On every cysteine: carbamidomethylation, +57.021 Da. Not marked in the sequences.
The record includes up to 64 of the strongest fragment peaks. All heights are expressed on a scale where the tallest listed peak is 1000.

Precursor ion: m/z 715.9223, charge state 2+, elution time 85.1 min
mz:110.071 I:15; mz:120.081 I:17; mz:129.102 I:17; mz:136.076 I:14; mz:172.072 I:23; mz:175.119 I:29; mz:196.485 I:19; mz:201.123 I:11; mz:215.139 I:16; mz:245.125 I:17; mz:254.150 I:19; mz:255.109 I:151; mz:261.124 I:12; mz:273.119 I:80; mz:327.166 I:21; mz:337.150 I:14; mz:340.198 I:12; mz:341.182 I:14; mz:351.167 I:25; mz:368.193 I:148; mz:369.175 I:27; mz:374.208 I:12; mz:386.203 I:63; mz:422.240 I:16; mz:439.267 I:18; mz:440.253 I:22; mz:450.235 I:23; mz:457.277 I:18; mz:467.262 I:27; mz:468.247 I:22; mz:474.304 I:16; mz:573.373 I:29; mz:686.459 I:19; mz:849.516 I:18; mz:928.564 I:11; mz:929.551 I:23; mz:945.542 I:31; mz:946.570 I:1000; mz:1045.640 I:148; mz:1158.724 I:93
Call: NGTLVPYIVSLVR
P(correct): 99%
Precursor mass error: +0.5 ppm; Intensity explained: 88%; Protein match: AAA+ ATPase domain-containing protein (SMACR_02851, A0A8S8ZX32); Location: 258-270; Stretches of unproven order: N1-G2, S10-V12
Fragment annotation: {"946.57": "y8", "255.11": "b3-18", "368.19": "b4-18", "1045.64": "y9", "1158.72": "y10", "273.12": "b3", "386.20": "b4", "175.12": "y1", "573.37": "y5", "369.18": "b4-17", "467.26": "b5-18", "172.07": "b2", "929.55": "y8-17", "468.25": "b5-17", "686.46": "y6", "457.28": "y4-17", "849.52": "y7", "245.13": "a3", "474.30": "y4", "215.14": "internal TL", "136.08": "immonium Y", "374.21": "internal PYI", "261.12": "internal PY", "201.12": "internal SL", "928.56": "y8-18"}

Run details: The sample under study is from Sordaria macrospora. Proteins were proteolysed with trypsin.